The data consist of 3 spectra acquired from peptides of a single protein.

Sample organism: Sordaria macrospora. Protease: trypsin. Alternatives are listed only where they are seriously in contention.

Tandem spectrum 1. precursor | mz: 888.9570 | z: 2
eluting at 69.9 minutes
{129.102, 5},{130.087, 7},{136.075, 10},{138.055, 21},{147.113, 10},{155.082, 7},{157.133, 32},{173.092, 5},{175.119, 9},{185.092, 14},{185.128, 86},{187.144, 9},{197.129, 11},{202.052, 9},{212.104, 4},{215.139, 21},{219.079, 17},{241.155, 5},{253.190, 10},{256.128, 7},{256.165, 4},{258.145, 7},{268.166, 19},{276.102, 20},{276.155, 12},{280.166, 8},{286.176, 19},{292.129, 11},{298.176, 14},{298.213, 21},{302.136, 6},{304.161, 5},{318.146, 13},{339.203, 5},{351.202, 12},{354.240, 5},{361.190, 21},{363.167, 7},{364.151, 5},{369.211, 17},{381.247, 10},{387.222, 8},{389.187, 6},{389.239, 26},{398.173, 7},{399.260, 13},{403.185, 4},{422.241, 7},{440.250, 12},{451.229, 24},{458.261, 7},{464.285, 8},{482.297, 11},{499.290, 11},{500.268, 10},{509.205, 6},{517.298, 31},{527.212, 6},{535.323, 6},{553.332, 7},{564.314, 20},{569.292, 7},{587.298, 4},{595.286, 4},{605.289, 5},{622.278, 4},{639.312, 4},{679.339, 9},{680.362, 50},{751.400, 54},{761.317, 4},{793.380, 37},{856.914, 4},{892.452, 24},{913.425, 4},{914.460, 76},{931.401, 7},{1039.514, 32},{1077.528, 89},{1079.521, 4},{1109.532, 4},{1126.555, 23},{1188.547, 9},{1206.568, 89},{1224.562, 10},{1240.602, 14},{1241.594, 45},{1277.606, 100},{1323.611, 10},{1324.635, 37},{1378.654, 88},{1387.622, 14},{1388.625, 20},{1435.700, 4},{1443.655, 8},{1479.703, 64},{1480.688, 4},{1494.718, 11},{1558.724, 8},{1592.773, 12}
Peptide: LALTTAEYYAYQLEK (confidence 99%)
Fragment ions: 129.102 (y1-H2O) | 130.087 (y1-NH3) | 136.075 (immonium Y) | 147.113 (y1) | 155.082 (int(TA-H2O)) | 157.133 (a2) | 173.092 (int(TA)) | 185.128 (b2) | 187.144 (int(LT-CO)) | 197.129 (int(LT-H2O)) | 215.139 (int(LT)) | 258.145 (y2-H2O) | 268.166 (int(ALT-H2O)) | 276.155 (y2) | 286.176 (int(ALT)) | 292.129 (int(YQ)) | 298.213 (b3) | 302.136 (int(TAE)) | 363.167 (int(AYQ)) | 364.151 (int(AEY)) | 381.247 (b4-H2O) | 387.222 (int(ALTT)) | 389.239 (y3) | 398.173 (int(YYA)) | 399.260 (b4) | 403.185 (int(TTAE)) | 482.297 (b5-H2O) | 499.290 (y4-H2O) | 500.268 (y4-NH3) | 517.298 (y4) | 527.212 (int(AEYY)) | 553.332 (b6-H2O) | 639.312 (y10 2+) | 680.362 (y5) | 751.400 (y6) | 914.460 (y7) | 1077.528 (y8) | 1206.568 (y9) | 1277.606 (y10) | 1378.654 (y11) | 1479.703 (y12) | 1592.773 (y13)

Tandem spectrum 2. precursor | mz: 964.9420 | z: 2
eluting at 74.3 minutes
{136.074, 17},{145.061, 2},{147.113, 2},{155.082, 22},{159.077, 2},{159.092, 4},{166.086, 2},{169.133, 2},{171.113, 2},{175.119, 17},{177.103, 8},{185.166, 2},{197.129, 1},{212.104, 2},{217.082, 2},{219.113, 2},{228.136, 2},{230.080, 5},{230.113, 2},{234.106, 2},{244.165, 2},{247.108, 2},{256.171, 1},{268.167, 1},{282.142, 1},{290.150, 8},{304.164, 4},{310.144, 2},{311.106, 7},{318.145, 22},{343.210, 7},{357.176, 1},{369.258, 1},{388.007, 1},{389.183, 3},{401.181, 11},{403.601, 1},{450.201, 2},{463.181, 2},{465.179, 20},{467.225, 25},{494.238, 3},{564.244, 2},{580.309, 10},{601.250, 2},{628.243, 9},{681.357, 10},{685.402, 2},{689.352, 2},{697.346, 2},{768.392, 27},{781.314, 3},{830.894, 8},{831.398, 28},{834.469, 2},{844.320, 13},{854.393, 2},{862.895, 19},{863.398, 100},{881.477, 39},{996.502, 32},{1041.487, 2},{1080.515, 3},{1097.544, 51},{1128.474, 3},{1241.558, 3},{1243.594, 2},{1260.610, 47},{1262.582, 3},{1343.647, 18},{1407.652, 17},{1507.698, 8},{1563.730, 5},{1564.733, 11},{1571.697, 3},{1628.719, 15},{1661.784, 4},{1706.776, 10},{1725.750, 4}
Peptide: GFPGYM[Oxidation]YTDLSTIYER (confidence 99%)
Fragment ions: 136.074 (immonium Y) | 155.082 (int(PG)) | 175.119 (y1) | 177.103 (a2) | 217.082 (int(TD)) | 304.164 (y2) | 311.106 (int(YM[Oxidation])) | 318.145 (int(PGY)) | 450.201 (y3-NH3) | 465.179 (int(PGYM[Oxidation])) | 467.225 (y3) | 580.309 (y4) | 628.243 (int(PGYM[Oxidation]Y)) | 681.357 (y5) | 768.392 (y6) | 830.894 (y14-CH4SO 2+) | 862.895 (y14 2+) | 881.477 (y7) | 996.502 (y8) | 1080.515 (y9-NH3) | 1097.544 (y9) | 1243.594 (y10-NH3) | 1260.610 (y10) | 1343.647 (y11-CH4SO) | 1407.652 (y11) | 1563.730 (y13-CH4SO) | 1706.776 (y14-H2O)

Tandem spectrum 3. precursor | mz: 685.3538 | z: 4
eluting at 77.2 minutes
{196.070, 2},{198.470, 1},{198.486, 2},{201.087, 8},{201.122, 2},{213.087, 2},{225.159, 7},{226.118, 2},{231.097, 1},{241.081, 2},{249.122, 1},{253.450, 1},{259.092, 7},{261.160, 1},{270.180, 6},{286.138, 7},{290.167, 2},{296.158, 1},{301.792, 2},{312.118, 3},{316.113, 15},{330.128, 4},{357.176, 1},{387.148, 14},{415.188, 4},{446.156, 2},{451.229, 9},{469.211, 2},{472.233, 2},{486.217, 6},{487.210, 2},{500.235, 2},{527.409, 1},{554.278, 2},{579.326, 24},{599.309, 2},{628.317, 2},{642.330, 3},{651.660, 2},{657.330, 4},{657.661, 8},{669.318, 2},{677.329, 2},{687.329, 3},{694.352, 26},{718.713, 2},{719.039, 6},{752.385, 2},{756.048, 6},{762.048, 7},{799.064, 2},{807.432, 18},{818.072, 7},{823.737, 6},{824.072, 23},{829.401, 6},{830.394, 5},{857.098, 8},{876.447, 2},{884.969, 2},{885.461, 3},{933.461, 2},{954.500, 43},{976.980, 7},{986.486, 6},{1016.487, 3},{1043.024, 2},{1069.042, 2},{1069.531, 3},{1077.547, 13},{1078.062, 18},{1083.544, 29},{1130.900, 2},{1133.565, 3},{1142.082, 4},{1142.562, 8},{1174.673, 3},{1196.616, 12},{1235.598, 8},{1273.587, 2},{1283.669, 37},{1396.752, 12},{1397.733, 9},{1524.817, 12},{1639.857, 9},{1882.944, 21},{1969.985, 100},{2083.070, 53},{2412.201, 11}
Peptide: AVVGEEALSNEDKLSLEFLDKFER (confidence 99%)
Fragment ions: 201.087 (int(EA)) | 201.122 (int(LS)) | 226.118 (y3 2+) | 231.097 (int(EE-CO)) | 241.081 (int(EE-H2O)) | 259.092 (int(EE)) | 261.160 (int(FL)) | 270.180 (b3) | 286.138 (int(VGE)) | 290.167 (y4 2+) | 312.118 (int(EEA-H2O)) | 316.113 (int(GEE)) | 330.128 (int(EEA)) | 387.148 (int(GEEA)) | 451.229 (y3) | 579.326 (y4) | 628.317 (y15 3+) | 642.330 (y10 2+) | 657.330 (y16 3+) | 657.661 (y16 3+ M+1) | 677.329 (y5-NH3) | 694.352 (y5) | 718.713 (y18 3+) | 807.432 (y6) | 823.737 (y21 3+) | 876.447 (y14-NH3 2+) | 884.969 (y14 2+) | 933.461 (y15-NH3 2+) | 954.500 (y7) | 976.980 (y16-NH3 2+) | 1069.042 (y18-NH3 2+) | 1077.547 (y18 2+) | 1083.544 (y8) | 1133.565 (y19-NH3 2+) | 1142.082 (y19 2+) | 1196.616 (y9) | 1283.669 (y10) | 1396.752 (y11) | 1524.817 (y12) | 1639.857 (y13) | 1882.944 (y15) | 1969.985 (y16) | 2083.070 (y17) | 2412.201 (y20)

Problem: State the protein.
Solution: Vacuolar proton pump subunit B (SMACR_06242, A0A8S8ZRD6).

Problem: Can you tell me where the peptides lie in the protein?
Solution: LALTTAEYYAYQLEK (252-266), GFPGYMYTDLSTIYER (297-312), AVVGEEALSNEDKLSLEFLDKFER (412-435).

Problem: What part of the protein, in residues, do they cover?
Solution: 11%, that is 55 of 514 residues.